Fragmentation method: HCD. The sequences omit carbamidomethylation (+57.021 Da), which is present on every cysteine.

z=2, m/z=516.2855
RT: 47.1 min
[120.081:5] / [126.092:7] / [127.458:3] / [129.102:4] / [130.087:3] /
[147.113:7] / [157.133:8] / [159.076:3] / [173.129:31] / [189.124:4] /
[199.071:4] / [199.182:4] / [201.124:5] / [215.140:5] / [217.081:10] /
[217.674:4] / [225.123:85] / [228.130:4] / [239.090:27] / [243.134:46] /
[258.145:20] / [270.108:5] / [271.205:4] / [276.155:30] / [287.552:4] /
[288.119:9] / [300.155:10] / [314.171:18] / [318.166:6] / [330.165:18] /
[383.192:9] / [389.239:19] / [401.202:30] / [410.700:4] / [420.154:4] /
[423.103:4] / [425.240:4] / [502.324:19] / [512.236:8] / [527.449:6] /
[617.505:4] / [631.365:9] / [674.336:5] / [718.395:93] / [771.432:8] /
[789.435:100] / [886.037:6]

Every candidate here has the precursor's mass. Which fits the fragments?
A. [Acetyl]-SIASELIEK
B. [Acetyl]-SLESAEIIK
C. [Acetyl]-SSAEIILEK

The answer is A.

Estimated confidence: 99%
Labelled peaks: 147.113 -> y1, 276.155 -> y2, 389.239 -> y3, 502.324 -> y4, 631.365 -> y5, 718.395 -> y6, 789.435 -> y7, 243.134 -> b2, 314.171 -> b3, 401.202 -> b4, 129.102 -> y1-H2O, 130.087 -> y1-NH3, 258.145 -> y2-H2O, 225.123 -> b2-H2O, 383.192 -> b4-H2O, 512.236 -> b5-H2O, 215.140 -> a2, 159.076 -> internal-AS, 199.071 -> internal-SE-H2O, 217.081 -> internal-SE, 270.108 -> internal-ASE-H2O, 288.119 -> internal-ASE, 330.165 -> internal-SEL